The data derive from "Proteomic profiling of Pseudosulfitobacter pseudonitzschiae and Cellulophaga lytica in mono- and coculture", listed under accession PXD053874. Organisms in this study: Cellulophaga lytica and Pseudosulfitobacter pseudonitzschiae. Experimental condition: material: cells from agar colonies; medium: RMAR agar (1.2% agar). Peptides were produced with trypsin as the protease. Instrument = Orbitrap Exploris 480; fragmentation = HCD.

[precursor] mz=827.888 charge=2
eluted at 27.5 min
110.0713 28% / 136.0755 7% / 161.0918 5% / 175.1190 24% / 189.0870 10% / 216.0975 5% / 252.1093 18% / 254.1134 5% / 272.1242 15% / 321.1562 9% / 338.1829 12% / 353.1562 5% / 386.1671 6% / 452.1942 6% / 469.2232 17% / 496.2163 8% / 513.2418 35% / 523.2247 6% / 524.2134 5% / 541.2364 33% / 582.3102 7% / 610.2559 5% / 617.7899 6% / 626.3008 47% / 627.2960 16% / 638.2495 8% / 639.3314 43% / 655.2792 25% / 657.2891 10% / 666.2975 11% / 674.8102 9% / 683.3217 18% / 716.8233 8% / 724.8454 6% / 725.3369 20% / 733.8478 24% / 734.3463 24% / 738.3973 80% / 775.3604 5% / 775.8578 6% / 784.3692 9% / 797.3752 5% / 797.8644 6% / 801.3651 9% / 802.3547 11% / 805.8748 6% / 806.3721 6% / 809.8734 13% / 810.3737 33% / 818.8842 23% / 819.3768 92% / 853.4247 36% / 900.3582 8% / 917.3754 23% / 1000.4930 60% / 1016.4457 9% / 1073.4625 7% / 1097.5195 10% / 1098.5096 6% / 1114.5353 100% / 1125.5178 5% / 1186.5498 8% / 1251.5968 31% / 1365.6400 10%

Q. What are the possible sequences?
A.
- STTNHNFDVGLMYR (0.99)

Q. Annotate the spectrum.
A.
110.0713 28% H immonium / 136.0755 7% Y immonium / 161.0918 5% a2 / 175.1190 24% y1 / 189.0870 10% b2 / 216.0975 5% int TN / 252.1093 18% int NH / 254.1134 5% unassigned / 272.1242 15% b3-H2O / 321.1562 9% y2-NH3 / 338.1829 12% y2 / 353.1562 5% int TNH / 386.1671 6% b4-H2O / 452.1942 6% y3-NH3 / 469.2232 17% y3 / 496.2163 8% unassigned / 513.2418 35% a5 / 523.2247 6% b5-H2O / 524.2134 5% b5-NH3 / 541.2364 33% b5 / 582.3102 7% y4 / 610.2559 5% unassigned / 617.7899 6% y10-NH3^2+ / 626.3008 47% y10^2+ / 627.2960 16% unassigned / 638.2495 8% b6-NH3 / 639.3314 43% y5 / 655.2792 25% b6 / 657.2891 10% unassigned / 666.2975 11% unassigned / 674.8102 9% y11-NH3^2+ / 683.3217 18% y11^2+ / 716.8233 8% unassigned / 724.8454 6% y12-H2O^2+ / 725.3369 20% y12-NH3^2+ / 733.8478 24% y12^2+ / 734.3463 24% y12^2+ isotope / 738.3973 80% y6 / 775.3604 5% y13-H2O^2+ / 775.8578 6% y13-NH3^2+ / 784.3692 9% y13^2+ / 797.3752 5% unassigned / 797.8644 6% unassigned / 801.3651 9% unassigned / 802.3547 11% b7 / 805.8748 6% unassigned / 806.3721 6% unassigned / 809.8734 13% unassigned / 810.3737 33% unassigned / 818.8842 23% parent-H2O^2+ / 819.3768 92% parent-NH3^2+ / 853.4247 36% y7 / 900.3582 8% unassigned / 917.3754 23% b8 / 1000.4930 60% y8 / 1016.4457 9% b9 / 1073.4625 7% b10 / 1097.5195 10% y9-NH3 / 1098.5096 6% unassigned / 1114.5353 100% y9 / 1125.5178 5% unassigned / 1186.5498 8% b11 / 1251.5968 31% y10 / 1365.6400 10% y11